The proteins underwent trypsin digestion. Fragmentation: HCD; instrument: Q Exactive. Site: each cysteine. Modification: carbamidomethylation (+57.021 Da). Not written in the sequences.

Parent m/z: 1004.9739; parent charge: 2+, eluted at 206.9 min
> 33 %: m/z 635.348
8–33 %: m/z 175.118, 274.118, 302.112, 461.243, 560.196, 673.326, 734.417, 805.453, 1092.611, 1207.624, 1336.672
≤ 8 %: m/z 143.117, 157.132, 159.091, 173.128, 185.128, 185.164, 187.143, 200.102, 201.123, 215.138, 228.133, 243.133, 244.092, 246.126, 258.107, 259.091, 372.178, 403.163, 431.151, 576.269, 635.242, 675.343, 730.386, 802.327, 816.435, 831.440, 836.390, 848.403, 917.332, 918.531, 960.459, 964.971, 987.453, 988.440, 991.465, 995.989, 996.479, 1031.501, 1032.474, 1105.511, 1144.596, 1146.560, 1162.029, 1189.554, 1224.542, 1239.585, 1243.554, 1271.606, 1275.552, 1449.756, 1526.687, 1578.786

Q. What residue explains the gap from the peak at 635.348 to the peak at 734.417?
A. The two peaks differ by 99.069; this matches valine (V), residue mass 99.068.

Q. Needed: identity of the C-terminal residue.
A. The residue is arginine (R).

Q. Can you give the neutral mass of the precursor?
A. By the relation M = (m/z − 1.00728) × 2, M is 2007.933 Da.

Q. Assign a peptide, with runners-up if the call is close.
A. DWEELEDSSLAVPYTVR (99%)

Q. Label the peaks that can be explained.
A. 175.12: y1, 635.35: y5, 734.42: y6, 805.45: y7, 918.53: y8, 1092.61: y10, 1207.62: y11, 1336.67: y12, 1449.76: y13, 1578.79: y14, 302.11: b2, 431.15: b3, 560.20: b4, 802.33: b6, 1275.55: b11, 274.12: a2, 403.16: a3, 157.13: internal LA-CO, 173.13: internal SL-CO, 185.13: internal LA, 201.12: internal SL, 215.14: internal EL-CO, 243.13: internal EL, 259.09: internal EE, 372.18: internal EEL, 159.09: W immonium

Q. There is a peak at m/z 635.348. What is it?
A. The m/z 635.348 peak is y5, meaning the last 5 residues (PYTVR), charge 1+.

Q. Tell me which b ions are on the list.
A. b2, b3, b4, b6 and b11.

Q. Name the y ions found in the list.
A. y1, y5, y6, y7, y8, y10, y11, y12, y13 and y14.